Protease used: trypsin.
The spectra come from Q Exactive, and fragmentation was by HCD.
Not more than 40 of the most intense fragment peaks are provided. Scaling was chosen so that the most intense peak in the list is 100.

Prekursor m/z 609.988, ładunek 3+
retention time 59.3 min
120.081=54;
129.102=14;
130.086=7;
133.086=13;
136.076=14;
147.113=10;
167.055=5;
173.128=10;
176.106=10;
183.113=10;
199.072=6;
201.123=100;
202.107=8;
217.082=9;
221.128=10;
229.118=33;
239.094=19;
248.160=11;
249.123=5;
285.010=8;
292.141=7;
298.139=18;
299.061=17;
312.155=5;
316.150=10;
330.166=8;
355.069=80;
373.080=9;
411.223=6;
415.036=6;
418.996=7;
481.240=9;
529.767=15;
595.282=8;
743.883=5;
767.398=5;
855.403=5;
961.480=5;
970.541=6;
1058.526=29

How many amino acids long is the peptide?
15 residues.

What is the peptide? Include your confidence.
DLLDTVLPH[+57.0215]LYNETK
Probability: 0.85
Other possibilities: other (0.15)

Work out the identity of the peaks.
y1-H2O (129.102), y1-NH3 (130.086), immonium Y (136.076), y1 (147.113), a2 (201.123), b2 (229.118), y2 (248.160), int DTV-H2O (298.139), int LDT-H2O (312.155), int DTV (316.150), int LDT (330.166), y7++ (481.240), y8++ (529.767), y12++ (743.883), y6 (767.398), y7 (961.480), y8 (1058.526)